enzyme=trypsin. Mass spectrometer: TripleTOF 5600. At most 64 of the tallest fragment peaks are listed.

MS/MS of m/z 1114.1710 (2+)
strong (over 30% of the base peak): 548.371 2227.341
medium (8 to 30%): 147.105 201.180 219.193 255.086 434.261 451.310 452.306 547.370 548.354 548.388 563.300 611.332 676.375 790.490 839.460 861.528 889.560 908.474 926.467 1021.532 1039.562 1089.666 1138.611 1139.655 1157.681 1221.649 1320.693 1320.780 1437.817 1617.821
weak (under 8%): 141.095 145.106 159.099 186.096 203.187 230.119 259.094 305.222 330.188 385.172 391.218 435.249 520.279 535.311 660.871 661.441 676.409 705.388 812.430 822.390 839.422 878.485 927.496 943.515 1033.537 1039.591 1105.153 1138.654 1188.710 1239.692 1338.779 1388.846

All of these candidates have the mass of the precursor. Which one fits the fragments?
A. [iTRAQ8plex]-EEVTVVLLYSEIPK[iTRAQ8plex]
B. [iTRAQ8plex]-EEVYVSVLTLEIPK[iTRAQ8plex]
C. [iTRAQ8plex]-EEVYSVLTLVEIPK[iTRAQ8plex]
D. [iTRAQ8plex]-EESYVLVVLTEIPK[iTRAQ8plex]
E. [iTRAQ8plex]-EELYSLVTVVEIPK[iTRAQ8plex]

E.

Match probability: 0.99
Identified fragments: 548.371 (y2), 1138.611 (b7), 451.310 (y1), 1221.649 (b8-H2O), 1089.666 (y7), 839.460 (b4), 676.375 (b3), 926.467 (b5), 790.490 (y4), 563.300 (b2), 1437.817 (b10), 1021.532 (b6-H2O), 908.474 (b5-H2O), 434.261 (b1), 889.560 (y5), 1039.562 (b6), 1105.153 (parent-H2O++), 535.311 (a2), 661.441 (y3), 1388.846 (y10), 1239.692 (b8)